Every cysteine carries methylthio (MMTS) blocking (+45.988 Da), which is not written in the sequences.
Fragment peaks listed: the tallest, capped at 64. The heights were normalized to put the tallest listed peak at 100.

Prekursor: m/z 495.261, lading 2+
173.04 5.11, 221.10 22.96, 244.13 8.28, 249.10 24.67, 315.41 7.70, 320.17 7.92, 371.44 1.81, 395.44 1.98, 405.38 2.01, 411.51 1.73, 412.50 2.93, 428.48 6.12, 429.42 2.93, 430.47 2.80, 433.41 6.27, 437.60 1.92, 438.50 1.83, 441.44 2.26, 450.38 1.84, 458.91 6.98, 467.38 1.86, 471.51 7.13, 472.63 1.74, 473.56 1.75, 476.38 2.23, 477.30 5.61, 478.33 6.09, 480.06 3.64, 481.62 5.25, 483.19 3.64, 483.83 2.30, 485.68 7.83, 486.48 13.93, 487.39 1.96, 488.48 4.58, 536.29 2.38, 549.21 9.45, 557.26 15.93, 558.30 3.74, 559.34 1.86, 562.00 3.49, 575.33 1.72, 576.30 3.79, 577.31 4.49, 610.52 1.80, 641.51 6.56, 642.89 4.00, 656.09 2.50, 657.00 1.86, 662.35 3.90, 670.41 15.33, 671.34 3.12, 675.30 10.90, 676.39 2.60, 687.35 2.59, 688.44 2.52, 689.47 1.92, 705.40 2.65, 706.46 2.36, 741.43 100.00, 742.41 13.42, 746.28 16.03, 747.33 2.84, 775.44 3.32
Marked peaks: {"y2": 244.13, "y5": 557.26, "y6": 670.41, "y7": 741.43, "b2": 249.10, "b3": 320.17, "b6": 675.30, "b7": 746.28, "a2": 221.10, "p-H2O(2+)": 486.48, "y5 iso1": 558.30, "y6 iso1": 671.34, "b6 iso1": 676.39, "y7 iso1": 742.41, "b7 iso1": 747.33}
Best candidate: CVALELAPK (99%)
Bond coverage: 5 of 8
Residues the ladder does not order: C1-V2, E5-L6, P8-K9

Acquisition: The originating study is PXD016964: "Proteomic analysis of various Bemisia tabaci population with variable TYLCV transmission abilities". Biological source: Bemisia tabaci. Sample conditions: material: whole adult insects; medium: cotton seedlings. Proteolysis was carried out with trypsin. Mass spectrometer used: LTQ Orbitrap Velos. Low-resolution MS/MS; allow 0.5 m/z on fragment masses.